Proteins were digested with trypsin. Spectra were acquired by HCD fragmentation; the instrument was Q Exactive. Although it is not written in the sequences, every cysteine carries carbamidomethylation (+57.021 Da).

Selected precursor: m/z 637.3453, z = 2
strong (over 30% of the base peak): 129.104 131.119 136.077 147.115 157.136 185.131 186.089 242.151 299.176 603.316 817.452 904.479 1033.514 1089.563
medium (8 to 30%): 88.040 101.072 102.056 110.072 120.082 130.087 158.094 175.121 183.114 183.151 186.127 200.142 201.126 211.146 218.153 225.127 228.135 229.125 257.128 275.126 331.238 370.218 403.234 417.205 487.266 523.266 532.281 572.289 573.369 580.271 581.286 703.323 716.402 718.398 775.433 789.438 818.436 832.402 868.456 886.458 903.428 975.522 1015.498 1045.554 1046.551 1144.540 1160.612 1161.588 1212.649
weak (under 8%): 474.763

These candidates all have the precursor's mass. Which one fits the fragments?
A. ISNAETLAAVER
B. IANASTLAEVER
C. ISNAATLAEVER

B. The b and y ions that match come to 4 for A, 12 for B and 8 for C.

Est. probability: 0.90
Peak labels:
imm E: 102.056
a2: 157.136
y1-NH3: 158.094
y1: 175.121
b2: 185.131
int ANA: 257.128
b3: 299.176
b4: 370.218
y3: 403.234
y4: 532.281
y11-NH3++: 572.289
y5: 603.316
y6: 716.402
y7: 817.452
y8: 904.479
y9: 975.522
y10: 1089.563
y11: 1160.612